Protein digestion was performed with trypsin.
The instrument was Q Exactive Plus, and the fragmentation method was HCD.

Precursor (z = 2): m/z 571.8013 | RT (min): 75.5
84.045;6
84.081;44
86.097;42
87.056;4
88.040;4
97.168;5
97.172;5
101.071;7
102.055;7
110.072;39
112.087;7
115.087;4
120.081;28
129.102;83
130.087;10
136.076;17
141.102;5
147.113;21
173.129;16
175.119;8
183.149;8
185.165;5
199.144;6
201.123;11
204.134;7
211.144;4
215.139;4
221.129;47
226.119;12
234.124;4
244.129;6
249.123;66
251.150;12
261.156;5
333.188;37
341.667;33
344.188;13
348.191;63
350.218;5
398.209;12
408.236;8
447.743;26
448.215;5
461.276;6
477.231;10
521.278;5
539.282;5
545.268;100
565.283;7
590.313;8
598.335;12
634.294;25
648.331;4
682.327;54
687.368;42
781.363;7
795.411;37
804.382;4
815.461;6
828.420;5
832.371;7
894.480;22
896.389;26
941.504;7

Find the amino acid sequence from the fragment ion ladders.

At charge 2+, a precursor m/z of 571.8013 gives a neutral mass of 1141.588 Da.

y series (read from the C-terminus; start 19.018, water plus a proton):
y1 175.119: +156.101 = R
y3 333.188: +158.069 = a mass that would fit A + S, or G + T
y4 448.215: +115.027 = D
y5 545.268: +97.053 = P
y6 682.327: +137.059 = H
y7 795.411: +113.084 = L/I
y8 894.480: +99.069 = V
Gap between the last y ion and the whole peptide (MH+): 248.12 = a mass that would fit F + T

With a proton (1.007) as the starting point, the b ladder from the N-terminus reads:
b2 249.123: +248.116 = a mass that would fit F + T
b3 348.191: +99.068 = V
b4 461.276: +113.085 = L/I
b5 598.335: +137.059 = H

So far the sequence reads [248.116]VLHPD[158.069]R, with masses in place of the unread parts. Read L as L or I.

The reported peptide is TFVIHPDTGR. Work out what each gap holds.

The gap of 248.116 is TF, calculated 248.116.
The gap of 158.069 is TG, calculated 158.069.
The peptide's calculated mass is 1141.588 Da.

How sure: firm, 99%
Labelled peaks: 175.119 is y1, 333.188 is y3, 448.215 is y4, 545.268 is y5, 682.327 is y6, 341.667 is y6^2, 795.411 is y7, 398.209 is y7^2, 894.480 is y8, 447.743 is y8^2, 521.278 is y9^2, 249.123 is b2, 348.191 is b3, 461.276 is b4, 598.335 is b5, 221.129 is a2, 251.150 is IH internal, 350.218 is VIH internal, 86.097 is L/I immonium, 88.040 is D immonium, 110.072 is H immonium, 112.087 is R-NH3 immonium, 120.081 is F immonium
Looks chimeric with: RFSQDFDKPIESGGK, charge 3, m/z 570.95; its peaks: 147.113 is y1, 204.134 is y2, 261.156 is y3, 477.231 is y5, 590.313 is y6, 634.294 is b5, 687.368 is y7, 781.363 is b6, 815.461 is y8, 896.389 is b7